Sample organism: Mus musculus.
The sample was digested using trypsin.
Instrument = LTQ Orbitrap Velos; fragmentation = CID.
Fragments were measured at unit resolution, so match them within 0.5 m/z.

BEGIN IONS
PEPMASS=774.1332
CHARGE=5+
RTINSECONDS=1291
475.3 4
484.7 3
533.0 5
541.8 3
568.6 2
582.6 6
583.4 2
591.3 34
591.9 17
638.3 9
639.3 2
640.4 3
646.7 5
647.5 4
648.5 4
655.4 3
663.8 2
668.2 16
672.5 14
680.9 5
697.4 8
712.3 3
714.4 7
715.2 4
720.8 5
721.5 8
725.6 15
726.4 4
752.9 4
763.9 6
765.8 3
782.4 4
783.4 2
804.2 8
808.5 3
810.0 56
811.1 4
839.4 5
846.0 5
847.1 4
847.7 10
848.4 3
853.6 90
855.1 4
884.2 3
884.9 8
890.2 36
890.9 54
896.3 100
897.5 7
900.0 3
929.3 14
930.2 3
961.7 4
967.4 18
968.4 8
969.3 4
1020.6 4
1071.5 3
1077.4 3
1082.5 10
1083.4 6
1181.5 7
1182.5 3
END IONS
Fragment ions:
b2	475.3
b9++	591.3
b3	638.3
b3 M+1	639.3
b5	782.4
b5 M+1	783.4
y23+++ or b21+++	810.0
b6	839.4
y24+++	853.6
y25+++	896.3
y26+++	929.3
y27+++	967.4
b8	1082.5
b8 M+1	1083.4
b9	1181.5
b9 M+1	1182.5
Possible peptides:
* [+229.1629]-NMYSGGENVQMNGDTPHDGGHGGGGHGDC[+125.0477]EELQR	0.90
Mods: a TMT 6/10/11-plex tag on the N-terminus and N-ethylmaleimide on C29
Precursor mass error: +5.9 ppm
Share of listed intensity explained: 52%
Cleavages seen: 8 of 33
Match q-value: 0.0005
Taxon: Mus musculus